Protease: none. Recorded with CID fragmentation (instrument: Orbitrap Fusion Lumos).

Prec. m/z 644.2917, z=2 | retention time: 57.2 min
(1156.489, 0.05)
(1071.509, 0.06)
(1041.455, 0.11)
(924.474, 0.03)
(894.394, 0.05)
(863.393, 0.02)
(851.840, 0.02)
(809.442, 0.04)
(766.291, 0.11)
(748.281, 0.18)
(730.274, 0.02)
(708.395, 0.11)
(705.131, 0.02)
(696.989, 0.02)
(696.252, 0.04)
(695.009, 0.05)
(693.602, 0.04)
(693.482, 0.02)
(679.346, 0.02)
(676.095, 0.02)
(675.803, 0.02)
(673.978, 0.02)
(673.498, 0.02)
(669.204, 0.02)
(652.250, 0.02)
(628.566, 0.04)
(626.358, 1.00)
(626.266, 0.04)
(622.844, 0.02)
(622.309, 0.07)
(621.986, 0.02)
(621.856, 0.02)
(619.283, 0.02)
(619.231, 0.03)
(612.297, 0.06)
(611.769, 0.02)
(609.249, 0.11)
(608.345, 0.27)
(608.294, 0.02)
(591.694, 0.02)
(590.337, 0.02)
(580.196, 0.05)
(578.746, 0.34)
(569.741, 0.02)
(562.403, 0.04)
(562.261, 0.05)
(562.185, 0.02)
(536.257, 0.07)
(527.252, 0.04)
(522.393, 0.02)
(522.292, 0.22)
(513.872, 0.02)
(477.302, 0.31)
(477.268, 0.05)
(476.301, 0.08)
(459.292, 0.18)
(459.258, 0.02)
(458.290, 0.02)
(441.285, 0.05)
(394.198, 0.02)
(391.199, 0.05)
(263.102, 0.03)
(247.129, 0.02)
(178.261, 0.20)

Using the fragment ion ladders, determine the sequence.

Neutral precursor mass: 1286.569 Da, from m/z 644.2917 at charge 2+.

y series, read from the C-terminus, beginning at water plus a proton (19.018):
y2 247.129: +228.111 = a gap that could be D + L/I, or E + V, or M + P
y3 394.198: +147.069 = F
y4 522.292: +128.094 = K
y6 708.395: +186.103 = a gap that could be S + V
y7 809.442: +101.047 = T
y8 924.474: +115.032 = D
y9 1071.509: +147.035 = M(+15.99)
Delta (MH+ - last y): 216.07 = a gap that could be D + T, or E + S

Reading from the N-terminal end, the b series starts at a proton (1.007):
b? 580.196: +579.189 = residues not identified by this step
b? 766.291: +186.095 = a gap that could be W, or S + V
b? 894.394: +128.103 = K
b? 1041.455: +147.061 = F
b? 1156.489: +115.034 = D
Interval from the last b ion to the full peptide (MH+ less H2O): 113.08 = L/I

Together the steps give <216.07>M(+15.99)DT<186.095>KFDL, with each open stretch written as its mass. Any L could be I.

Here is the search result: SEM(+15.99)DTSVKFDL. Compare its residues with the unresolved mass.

216.07: SE, 216.075 by calculation
186.095: SV, 186.100 by calculation
Whole peptide: calculated 1286.570 Da, measured 1286.569.

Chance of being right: 0.99
Matched peaks:
* 578.75 = b10^2+
* 522.29 = y4
* 748.28 = b7-H2O
* 708.40 = y6
* 1041.46 = b9
* 766.29 = b7
* 536.26 = y9^2+
* 1071.51 = y9
* 612.30 = p-CH4SO^2+
* 580.20 = b5
* 1156.49 = b10
* 894.39 = b8
* 391.20 = int(KFD)
* 809.44 = y7
* 527.25 = y9-H2O^2+
* 924.47 = y8
* 394.20 = y3
* 247.13 = y2
* 562.19 = b5-H2O
* 569.74 = b10-H2O^2+